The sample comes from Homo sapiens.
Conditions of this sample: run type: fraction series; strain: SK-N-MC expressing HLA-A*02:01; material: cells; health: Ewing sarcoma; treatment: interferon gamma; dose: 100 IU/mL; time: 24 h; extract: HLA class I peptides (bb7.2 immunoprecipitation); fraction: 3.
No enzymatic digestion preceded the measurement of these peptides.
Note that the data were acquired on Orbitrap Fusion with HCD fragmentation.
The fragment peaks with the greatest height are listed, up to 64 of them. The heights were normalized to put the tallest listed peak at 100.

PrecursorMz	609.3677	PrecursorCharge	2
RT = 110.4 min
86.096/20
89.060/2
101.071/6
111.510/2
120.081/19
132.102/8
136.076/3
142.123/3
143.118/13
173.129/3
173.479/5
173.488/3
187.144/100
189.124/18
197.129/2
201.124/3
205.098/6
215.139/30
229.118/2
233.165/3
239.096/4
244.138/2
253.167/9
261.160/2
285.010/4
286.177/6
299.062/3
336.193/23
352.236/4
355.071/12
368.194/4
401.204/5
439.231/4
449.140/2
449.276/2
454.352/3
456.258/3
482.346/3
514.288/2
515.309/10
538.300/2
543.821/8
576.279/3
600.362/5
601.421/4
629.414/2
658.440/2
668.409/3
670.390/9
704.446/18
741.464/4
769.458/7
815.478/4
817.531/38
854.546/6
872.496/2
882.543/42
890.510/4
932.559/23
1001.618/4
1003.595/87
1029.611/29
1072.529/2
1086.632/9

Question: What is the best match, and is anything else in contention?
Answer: TLADLRVLFGI (99%)

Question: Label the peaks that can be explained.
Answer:
132.102 y1
189.124 y2
336.193 y3
449.276 y4
704.446 y6
817.531 y7
932.559 y8
1003.595 y9
215.139 b2
286.177 b3
401.204 b4
514.288 b5
670.390 b6
769.458 b7
882.543 b8
1029.611 b9
515.309 b9++
1086.632 b10
543.821 b10++
197.129 b2-H2O
187.144 a2
741.464 a7
854.546 a8
1001.618 a9
600.362 p-H2O++
201.124 int. DL-CO
205.098 int. FG
229.118 int. DL
233.165 int. LF-CO
261.160 int. LF
456.258 int. ADLR
482.346 int. LRVL
86.096 Imm-L/I
120.081 Imm-F

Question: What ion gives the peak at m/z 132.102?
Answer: m/z 132.102, ion y1, the last residue (I), charge 1+.

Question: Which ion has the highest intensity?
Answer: The ion observed at m/z 187.144 is a2. It represents the first 2 residues (TL), charge 1+, minus CO.

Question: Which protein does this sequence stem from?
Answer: Transcription termination factor 2 (TTF2, Q9UNY4), residues 1152 to 1162.